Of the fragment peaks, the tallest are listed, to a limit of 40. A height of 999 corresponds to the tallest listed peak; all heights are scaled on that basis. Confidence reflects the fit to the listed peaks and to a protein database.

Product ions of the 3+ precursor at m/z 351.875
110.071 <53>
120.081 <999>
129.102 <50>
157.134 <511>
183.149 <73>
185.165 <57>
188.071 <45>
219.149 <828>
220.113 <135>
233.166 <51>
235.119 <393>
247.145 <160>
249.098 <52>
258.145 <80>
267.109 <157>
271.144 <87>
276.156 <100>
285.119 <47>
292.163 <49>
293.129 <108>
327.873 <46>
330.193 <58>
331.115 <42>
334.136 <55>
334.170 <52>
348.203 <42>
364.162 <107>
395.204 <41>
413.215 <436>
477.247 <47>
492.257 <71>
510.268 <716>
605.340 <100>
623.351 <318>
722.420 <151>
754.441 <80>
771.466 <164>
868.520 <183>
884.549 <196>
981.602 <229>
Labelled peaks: 276.16: y2 | 413.22: y3 | 510.27: y4 | 623.35: y5 | 722.42: y6 | 129.10: y1-H2O | 258.15: y2-H2O | 395.20: y3-H2O | 492.26: y4-H2O | 605.34: y5-H2O | 157.13: a2 | 219.15: int(FV-CO) | 235.12: int(PH) | 247.15: int(FV) | 249.10: int(HE-H2O) | 267.11: int(HE) | 348.20: int(LPH) | 364.16: int(PHE) | 477.25: int(LPHE) | 110.07: Imm-H | 120.08: Imm-F
Top candidate: AIFVLPHEK [99%]
Mods: none; Elemental formula: C51H80N12O12; Monoisotopic mass: 1052.6019 Da; Cleavages seen: 5 of 8; Observed mass: 1052.603 Da; Stretches of unproven order: A1-F3, E8-K9

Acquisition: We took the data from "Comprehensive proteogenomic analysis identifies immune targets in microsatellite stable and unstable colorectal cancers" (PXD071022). The sample was prepared from Homo sapiens. Sample conditions: material: primary tumor tissue (colon); clinical group: colorectal adenocarcinoma; extract: HLA class I peptides (W6/32 immunoprecipitation). The spectra come from peptides that were not subjected to protease digestion. The instrument used was Orbitrap Ascend.